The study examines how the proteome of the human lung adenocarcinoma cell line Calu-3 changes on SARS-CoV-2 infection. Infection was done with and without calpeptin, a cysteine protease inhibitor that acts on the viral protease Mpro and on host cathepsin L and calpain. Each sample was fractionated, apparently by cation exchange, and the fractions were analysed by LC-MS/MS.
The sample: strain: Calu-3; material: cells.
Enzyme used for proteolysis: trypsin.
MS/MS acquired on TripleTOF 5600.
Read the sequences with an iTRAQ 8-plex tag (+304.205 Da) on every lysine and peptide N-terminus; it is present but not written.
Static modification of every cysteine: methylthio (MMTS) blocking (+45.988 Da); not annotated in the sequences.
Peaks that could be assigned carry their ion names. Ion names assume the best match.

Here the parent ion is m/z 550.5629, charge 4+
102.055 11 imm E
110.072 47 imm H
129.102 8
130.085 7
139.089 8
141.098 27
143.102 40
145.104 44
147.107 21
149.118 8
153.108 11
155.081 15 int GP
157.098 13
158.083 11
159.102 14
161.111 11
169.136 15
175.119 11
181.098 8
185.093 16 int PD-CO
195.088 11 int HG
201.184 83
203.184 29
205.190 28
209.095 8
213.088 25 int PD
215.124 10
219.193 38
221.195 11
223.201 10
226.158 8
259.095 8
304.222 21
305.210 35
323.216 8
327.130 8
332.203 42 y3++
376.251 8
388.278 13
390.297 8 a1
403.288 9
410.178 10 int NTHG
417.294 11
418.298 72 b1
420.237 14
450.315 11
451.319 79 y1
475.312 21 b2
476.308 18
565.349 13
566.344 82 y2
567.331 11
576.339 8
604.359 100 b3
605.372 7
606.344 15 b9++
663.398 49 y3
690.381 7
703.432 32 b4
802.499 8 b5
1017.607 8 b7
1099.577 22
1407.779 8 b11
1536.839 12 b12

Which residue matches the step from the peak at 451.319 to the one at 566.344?
They sit 115.025 apart, and that matches aspartate (D) (residue mass 115.027).

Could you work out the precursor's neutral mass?
Neutral mass: 2198.222 Da; formula: (m/z − 1.00728) × 4.

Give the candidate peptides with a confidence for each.
LGEVVNTHGPVEPDK
Confidence: 0.99